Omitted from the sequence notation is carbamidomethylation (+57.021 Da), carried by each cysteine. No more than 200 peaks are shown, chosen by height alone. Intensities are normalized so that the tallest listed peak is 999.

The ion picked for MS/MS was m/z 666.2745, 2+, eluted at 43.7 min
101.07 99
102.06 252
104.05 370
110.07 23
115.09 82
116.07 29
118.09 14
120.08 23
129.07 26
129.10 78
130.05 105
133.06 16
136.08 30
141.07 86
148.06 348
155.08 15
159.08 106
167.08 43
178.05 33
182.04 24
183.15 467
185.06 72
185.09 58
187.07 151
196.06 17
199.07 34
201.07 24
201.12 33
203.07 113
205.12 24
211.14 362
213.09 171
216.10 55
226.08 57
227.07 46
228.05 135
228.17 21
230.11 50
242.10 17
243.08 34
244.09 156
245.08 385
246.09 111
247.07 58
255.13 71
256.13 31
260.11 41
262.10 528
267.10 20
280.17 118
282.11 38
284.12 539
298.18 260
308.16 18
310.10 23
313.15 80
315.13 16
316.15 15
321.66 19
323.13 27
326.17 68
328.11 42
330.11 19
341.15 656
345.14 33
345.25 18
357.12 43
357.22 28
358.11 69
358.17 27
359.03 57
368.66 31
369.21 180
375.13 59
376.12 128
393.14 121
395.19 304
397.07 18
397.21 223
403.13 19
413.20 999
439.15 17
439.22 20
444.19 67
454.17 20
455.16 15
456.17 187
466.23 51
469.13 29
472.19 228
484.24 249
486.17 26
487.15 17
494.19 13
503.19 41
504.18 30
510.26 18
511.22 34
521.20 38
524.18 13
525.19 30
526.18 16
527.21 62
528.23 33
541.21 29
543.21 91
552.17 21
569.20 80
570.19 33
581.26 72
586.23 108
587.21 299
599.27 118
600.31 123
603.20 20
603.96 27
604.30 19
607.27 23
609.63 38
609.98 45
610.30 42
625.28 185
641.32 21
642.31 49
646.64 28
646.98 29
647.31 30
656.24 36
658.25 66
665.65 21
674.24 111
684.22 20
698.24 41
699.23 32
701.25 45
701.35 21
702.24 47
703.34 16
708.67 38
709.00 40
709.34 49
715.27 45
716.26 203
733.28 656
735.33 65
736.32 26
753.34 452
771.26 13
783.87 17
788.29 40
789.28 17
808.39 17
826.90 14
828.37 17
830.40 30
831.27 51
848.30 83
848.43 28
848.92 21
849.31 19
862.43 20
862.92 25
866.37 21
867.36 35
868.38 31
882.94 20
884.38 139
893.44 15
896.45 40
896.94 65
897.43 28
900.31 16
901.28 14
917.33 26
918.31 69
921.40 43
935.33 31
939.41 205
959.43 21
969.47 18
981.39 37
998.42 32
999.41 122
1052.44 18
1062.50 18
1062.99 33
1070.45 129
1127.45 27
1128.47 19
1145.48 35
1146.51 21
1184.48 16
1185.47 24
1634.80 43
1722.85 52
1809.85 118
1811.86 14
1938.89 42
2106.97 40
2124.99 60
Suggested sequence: ADPLSDPDQMNE
Assignment confidence: high, 99%
Not ruled out: -
Mods: none
Monoisotopic mass: 1330.5347 Da
Mass error: -0.2 ppm
Bonds covered: 9 of 11
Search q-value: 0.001
Source protein: Pro-glucagon (GCG, P01275)
Neutral mass: 1330.534 Da
Order not fixed by the main ion series: A1-D2, P7-D8
Peak assignments: 413.20: int(DPLS); 341.15: int(PDQ); 733.28: y6; 284.12: b3; 262.10: y2; 245.08: y2-NH3; 104.05: M immonium; 148.06: y1; 298.18: int(PLS); 102.06: E immonium; 484.24: b5; 472.19: int(PDQM); 397.21: b4; 939.41: b9; 716.26: y6-NH3; 456.17: int(DPDQ); 625.28: int(PLSDPD); 369.21: a4; 244.09: y2-H2O; 187.07: b2; 1070.45: b10; 376.12: y3-NH3; 393.14: y3; 280.17: int(PLS-H2O); 599.27: b6; 586.23: int(PDQMN); 159.08: a2; 130.05: y1-H2O; 581.26: b6-H2O; 918.31: y8-NH3; 326.17: int(DPL); 375.13: y3-H2O; 466.23: b5-H2O; 715.27: y6-H2O; 921.40: b9-H2O; 328.11: int(DPD); 503.19: y4-H2O; 521.20: y4; 1145.48: y10; 935.33: y8; 256.13: a3; 504.18: y4-NH3; 917.33: y8-H2O; 1052.44: b10-H2O; 510.26: int(PLSDP); 1184.48: b11; 316.15: int(LSD)

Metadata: The study's record names Homo sapiens and Mus musculus. Note that the peptides were measured with no protease digestion. The mass spectrometer was Q Exactive.